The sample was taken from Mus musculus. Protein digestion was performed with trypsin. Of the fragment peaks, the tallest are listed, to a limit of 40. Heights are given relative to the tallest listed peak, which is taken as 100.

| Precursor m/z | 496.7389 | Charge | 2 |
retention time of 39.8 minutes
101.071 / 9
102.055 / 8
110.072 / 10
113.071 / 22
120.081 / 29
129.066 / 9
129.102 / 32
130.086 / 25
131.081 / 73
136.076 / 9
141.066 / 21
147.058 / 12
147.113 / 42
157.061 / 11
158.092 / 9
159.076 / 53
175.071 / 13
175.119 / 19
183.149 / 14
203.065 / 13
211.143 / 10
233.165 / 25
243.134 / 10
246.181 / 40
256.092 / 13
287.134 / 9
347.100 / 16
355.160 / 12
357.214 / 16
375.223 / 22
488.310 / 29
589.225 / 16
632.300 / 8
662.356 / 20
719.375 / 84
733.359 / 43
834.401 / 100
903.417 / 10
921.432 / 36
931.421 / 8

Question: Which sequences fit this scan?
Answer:
* ASDGC[+71.0371]LEVK (very likely, 90%)

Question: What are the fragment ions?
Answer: 102.055 is imm. E | 129.102 is y1-18 | 130.086 is y1-17 | 131.081 is a2 | 141.066 is b2-18 | 147.113 is y1 | 159.076 is b2 | 175.071 is internal SD-28 | 203.065 is internal SD | 243.134 is internal LE | 246.181 is y2 | 256.092 is b3-18 | 347.100 is internal DGC[+71.0371] | 357.214 is y3-18 | 375.223 is y3 | 488.310 is y4 | 662.356 is y5 | 719.375 is y6 | 834.401 is y7 | 903.417 is y8-18 | 921.432 is y8

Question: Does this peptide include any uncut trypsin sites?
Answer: No missed sites.

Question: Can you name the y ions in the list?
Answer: y1, y2, y3, y4, y5, y6, y7 and y8.

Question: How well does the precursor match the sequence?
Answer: Taking 496.7395 as the calculated m/z, the error equals -1.2 ppm.